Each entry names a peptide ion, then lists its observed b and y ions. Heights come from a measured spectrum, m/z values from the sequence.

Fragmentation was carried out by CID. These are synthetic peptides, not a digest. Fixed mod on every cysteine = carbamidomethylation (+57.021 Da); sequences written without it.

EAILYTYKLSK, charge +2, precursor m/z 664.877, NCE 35
902.4982|1.00 = y7;739.4349|0.63 = y6;1015.5823|0.56 = y8;564.8368|0.38 = y9++;508.2948|0.19 = y8++;314.1711|0.18 = b3;638.3872|0.18 = y5;600.3553|0.14 = y10++;
347.2289|0.08 = y3;1095.6085|0.08 = b9;1128.6664|0.08 = y9;475.3239|0.07 = y4;1182.6405|0.07 = b10;201.0870|0.06 = b2;427.2551|0.06 = b4;590.3184|0.06 = b5;
451.7527|0.05 = y7++;234.1448|0.04 = y2;591.8239|0.02 = b10++;691.3661|0.02 = b6;854.4294|0.02 = b7;982.5244|0.02 = b8

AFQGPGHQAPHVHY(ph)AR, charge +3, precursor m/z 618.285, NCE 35
753.8411|1.00 = y13++;725.3130|0.68 = y5;676.8040|0.21 = y11++;564.7703|0.19 = b11++;626.2446|0.17 = y4;480.2160|0.16 = y7++;648.2933|0.14 = y10++;579.7639|0.12 = y9++;
515.7346|0.11 = y8++;959.4247|0.11 = y7;489.1857|0.09 = y3;894.4217|0.09 = b9;404.1928|0.08 = b4;496.2408|0.07 = b10++;839.8674|0.06 = b15++;219.1128|0.05 = b2;
363.1602|0.05 = y5++;431.6896|0.05 = y6++;695.3260|0.05 = b7;823.3846|0.05 = b8;862.3719|0.05 = y6;313.6259|0.04 = y4++;347.1714|0.04 = b3;682.8340|0.04 = b13++;
817.8704|0.04 = y14++;991.4744|0.04 = b10;1030.4618|0.04 = y8;447.7145|0.03 = b9++;501.2456|0.03 = b5;246.1561|0.02 = y2;558.2671|0.02 = b6;804.3488|0.02 = b14++;
891.4047|0.02 = y15++;245.0965|0.01 = y3++;412.1959|0.01 = b8++

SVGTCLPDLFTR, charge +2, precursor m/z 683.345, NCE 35
748.3988|1.00 = y6;590.2950|0.31 = y10++;861.4828|0.26 = y7;1021.5135|0.25 = y8;618.2916|0.22 = b6;1179.5826|0.15 = y10;561.7842|0.14 = y9++;651.3461|0.14 = y5;
423.2350|0.11 = y3;639.8292|0.10 = y11++;511.2604|0.09 = y8++;536.3191|0.08 = y4;1122.5612|0.07 = y9;276.1666|0.06 = y2;345.1768|0.06 = b4;505.2075|0.05 = b5;
244.1292|0.03 = b3;374.7030|0.03 = y6++;715.3444|0.03 = b7;830.3713|0.03 = b8;943.4553|0.03 = b9;1090.5238|0.03 = b10;431.2451|0.02 = y7++;1191.5714|0.02 = b11

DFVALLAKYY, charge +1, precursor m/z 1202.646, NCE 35
1021.5717|1.00 = b9;730.4134|0.33 = b7;659.3763|0.20 = b6;546.2922|0.12 = b5;544.2766|0.07 = y4;858.5084|0.05 = b8;1087.6187|0.05 = y9;433.2082|0.04 = b4;
473.2395|0.04 = y3;657.3607|0.03 = y5;770.4447|0.02 = y6;841.4818|0.02 = y7;362.1711|0.01 = b3

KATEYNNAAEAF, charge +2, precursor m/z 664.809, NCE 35
582.2700|1.00 = b11++;546.7515|0.36 = b10++;1092.4956|0.27 = b10;963.4531|0.14 = b9;237.1234|0.09 = y2;892.4159|0.08 = b8;1163.5327|0.07 = b11;593.2930|0.05 = b5;
430.2296|0.04 = b4;482.2302|0.04 = b9++;366.1660|0.03 = y3;437.2031|0.02 = y4;446.7116|0.02 = b8++;508.2402|0.02 = y5;622.2831|0.02 = y6;707.3359|0.02 = b6;
736.3260|0.02 = y7;821.3788|0.02 = b7;899.3893|0.02 = y8

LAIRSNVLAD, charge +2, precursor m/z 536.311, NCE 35
469.7927|1.00 = b9++;867.5411|0.49 = b8;754.4570|0.31 = b7;434.2742|0.26 = b8++;205.0819|0.14 = y2;318.1660|0.09 = y3;377.7321|0.06 = b7++;185.1284|0.05 = b2;
454.3136|0.03 = b4;887.4945|0.03 = y8;938.5782|0.03 = b9;417.2344|0.02 = y4;444.2509|0.02 = y8++;618.3093|0.02 = y6;655.3886|0.02 = b6;774.4105|0.02 = y7

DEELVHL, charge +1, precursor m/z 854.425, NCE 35
723.3308|1.00 = b6;269.1608|0.40 = y2;487.2035|0.25 = b4;586.2719|0.21 = b5;739.3985|0.18 = y6;368.2292|0.13 = y3;610.3559|0.13 = y5;374.1194|0.11 = b3;
481.3133|0.08 = y4;245.0768|0.02 = b2

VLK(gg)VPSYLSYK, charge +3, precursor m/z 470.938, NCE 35
599.8270|1.00 = y9++;429.2238|0.91 = y7++;554.3660|0.48 = b4;213.1598|0.46 = b2;857.4404|0.25 = y7;510.2922|0.21 = y4;656.3690|0.20 = y10++;277.6867|0.18 = b4++;
397.2082|0.18 = y3;451.2607|0.18 = b7++;455.2976|0.15 = b3;673.3555|0.14 = y5;760.3876|0.10 = y6;337.1814|0.08 = y5++;369.7291|0.08 = b6++;507.8028|0.07 = b8++;
255.6497|0.05 = y4++;326.2130|0.05 = b5++;478.7580|0.03 = y8++;228.1525|0.02 = b3++;310.1761|0.02 = y2;738.4509|0.02 = b6;901.5142|0.02 = b7;551.3188|0.01 = b9++

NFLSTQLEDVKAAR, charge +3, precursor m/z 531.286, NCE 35
665.8699|1.00 = y12++;609.3279|0.58 = y11++;375.2027|0.18 = b3;262.1186|0.16 = b2;565.8118|0.10 = y10++;451.2587|0.05 = y8++;515.2880|0.04 = y9++;709.3698|0.04 = b13++;
330.1954|0.03 = y6++;175.1190|0.02 = y1;394.7167|0.02 = y7++;445.2881|0.02 = y4;462.2347|0.02 = b4;739.4041|0.02 = y13++;272.6819|0.01 = y5++

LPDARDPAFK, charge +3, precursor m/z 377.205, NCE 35
508.7616|1.00 = y9++;402.7218|0.27 = y7++;460.2352|0.12 = y8++;462.2711|0.12 = y4;334.6718|0.07 = b6++;326.1711|0.05 = b3;183.1128|0.01 = y3++;211.1441|0.01 = b2